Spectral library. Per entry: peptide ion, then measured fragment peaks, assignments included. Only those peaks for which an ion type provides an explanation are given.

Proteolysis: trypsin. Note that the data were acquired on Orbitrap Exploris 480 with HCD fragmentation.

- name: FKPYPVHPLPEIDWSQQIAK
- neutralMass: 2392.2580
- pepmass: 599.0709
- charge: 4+
#mz,height (%),assignment
101.071,7,imm. Q
110.071,7,imm. H
120.081,62,imm. F
129.102,100,y1-H2O
130.085,9,y1-NH3
147.113,19,y1
159.092,57,imm. W
201.124,8,y2-NH3
218.150,12,y2
276.170,28,b2
455.212,8,internal-PEID
459.293,8,y4
540.300,6,b9++
570.330,7,y5-NH3
587.350,12,y5
594.303,9,internal-PYPVH
653.357,10,b11++
674.383,36,y6
767.412,7,b13++
860.458,15,y7
975.486,9,y8
Certainty: 99%

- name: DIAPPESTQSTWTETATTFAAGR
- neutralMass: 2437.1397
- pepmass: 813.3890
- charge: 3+
#mz,height (%),assignment
102.055,8,imm. E
120.081,8,imm. F
141.102,7,internal-AP-CO
159.091,49,imm. W
169.097,8,internal-AP
175.119,7,y1
201.123,67,a2
213.085,8,internal-TE-H2O
229.118,79,b2
231.097,11,internal-TE
232.140,14,y2
300.155,33,b3
303.176,17,y3
314.134,15,internal-PES
324.154,13,internal-PPE
374.213,28,y4
521.281,40,y5
622.329,38,y6
640.290,11,internal-PPESTQ
723.377,100,y7
794.414,46,y8
877.447,7,y9-H2O
895.462,50,y9
1024.503,33,y10
1060.994,8,y20-H2O++
1061.498,13,y20-H2O++ isotope
1070.009,30,y20++
1125.551,36,y11
1127.523,10,b11
1311.620,10,y12
Certainty: 99%

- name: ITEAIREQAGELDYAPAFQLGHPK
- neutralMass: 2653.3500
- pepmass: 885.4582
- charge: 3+
#mz,height (%),assignment
102.055,5,imm. E
136.075,43,imm. Y
187.144,11,a2
215.139,14,b2
244.165,16,y2
326.171,6,b3-H2O
415.224,5,b4
438.248,8,y4
497.775,29,y9++
498.278,29,y9++ isotope
599.803,7,b11++
679.394,5,y6
713.863,12,b13++
714.363,18,b13++ isotope
826.451,13,y7
897.490,11,y8
941.496,7,b8
994.545,98,y9
995.548,100,y9 isotope
1012.530,13,b9
1013.535,13,b9 isotope
1065.580,18,y10
1066.584,22,y10 isotope
1069.575,5,b10
1198.604,16,b11
1199.610,19,b11 isotope
1228.651,11,y11
1229.645,11,y11 isotope
1343.680,10,y12
1344.683,12,y12 isotope
1426.724,19,b13
1660.842,12,b15
Certainty: 99%